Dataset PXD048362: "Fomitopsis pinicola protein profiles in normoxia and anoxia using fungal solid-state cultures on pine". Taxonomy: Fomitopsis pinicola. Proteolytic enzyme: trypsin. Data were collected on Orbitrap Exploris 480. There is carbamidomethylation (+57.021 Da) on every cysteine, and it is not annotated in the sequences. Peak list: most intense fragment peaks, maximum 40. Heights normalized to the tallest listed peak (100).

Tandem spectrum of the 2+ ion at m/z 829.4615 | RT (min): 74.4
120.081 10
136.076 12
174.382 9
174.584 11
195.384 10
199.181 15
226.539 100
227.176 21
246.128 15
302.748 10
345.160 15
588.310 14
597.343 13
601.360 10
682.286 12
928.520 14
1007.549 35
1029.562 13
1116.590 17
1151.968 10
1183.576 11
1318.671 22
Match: LIISDSTGLAVAEAAAR (confidence 0.90)
Mods: none | Theoretical neutral mass: 1656.9046 Da | Error: +2.3 ppm | Protein match: Acetyl-CoA synthetase-like protein (FOMPIDRAFT_1118223, S8FM56) | Residues whose order the peaks leave open: S4-D5, G8-V11, A12-R17
Interpreted peaks: y14 1318.671 | b2 227.176 | y12 1116.590 | a2 199.181 | y6 588.310 | y10 928.520 | y11 1029.562